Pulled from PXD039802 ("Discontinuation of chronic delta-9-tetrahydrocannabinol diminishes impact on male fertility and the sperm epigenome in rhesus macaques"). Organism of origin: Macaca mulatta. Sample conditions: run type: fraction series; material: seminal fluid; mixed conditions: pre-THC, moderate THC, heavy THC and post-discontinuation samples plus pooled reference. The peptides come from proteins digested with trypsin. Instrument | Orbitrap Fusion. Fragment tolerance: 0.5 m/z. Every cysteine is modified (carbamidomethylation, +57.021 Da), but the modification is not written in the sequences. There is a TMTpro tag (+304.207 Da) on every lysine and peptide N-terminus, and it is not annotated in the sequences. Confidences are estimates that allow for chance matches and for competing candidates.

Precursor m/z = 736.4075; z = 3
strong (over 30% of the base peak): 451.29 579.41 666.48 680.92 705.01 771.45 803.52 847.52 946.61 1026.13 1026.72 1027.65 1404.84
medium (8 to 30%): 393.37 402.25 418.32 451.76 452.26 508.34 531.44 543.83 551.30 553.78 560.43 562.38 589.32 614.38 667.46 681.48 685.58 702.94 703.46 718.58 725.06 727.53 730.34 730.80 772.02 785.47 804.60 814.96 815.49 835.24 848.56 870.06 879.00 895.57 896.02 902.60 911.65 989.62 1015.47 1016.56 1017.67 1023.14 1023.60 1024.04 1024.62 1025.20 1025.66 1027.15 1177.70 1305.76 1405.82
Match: IISNDVCAQVHSQK 99%
Chemical formula: C82[13C]14H161N23[15N]4O29S; Precursor error: -0.8 ppm; Intensity explained: 55%; Backbone bonds with an ion: 11 of 13; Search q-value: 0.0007; Precursor neutral mass: 2206.201 Da; Order not shown by the fragments: S3-D5
What each peak is: 451.29 [y_1 +K] | 579.41 [y_2 +Q] | 666.48 [y_3 +S] | 803.52 [y_4 +H] | 402.25 [y_4^2] | 902.60 [y_5 +V] | 551.30 [y_7^2 +AQ] | 680.92 [y_9^2 +VC] | 895.57 [y_13^2] | 418.32 [b_1 +I] | 531.44 [b_2 +I] | 847.52 [b_5 +SND] | 946.61 [b_6 +V] | 1177.70 [b_8 +CA] | 589.32 [b_8^2] | 1305.76 [b_9 +Q] | 1404.84 [b_10 +V] | 702.94 [b_10^2] | 771.45 [b_11^2 +H] | 814.96 [b_12^2 +S] | 879.00 [b_13^2 +Q] | 562.38 [y_2-NH3] | 785.47 [y_4-H2O] | 870.06 [b_13-H2O^2] | 553.78 [b_7^2 or y_12-H2O^3] | 730.80 [p-H2O^3] | 667.46 [y_3 isotope] | 804.60 [y_4 isotope] | 848.56 [b_5 isotope] | 1405.82 [b_10 isotope]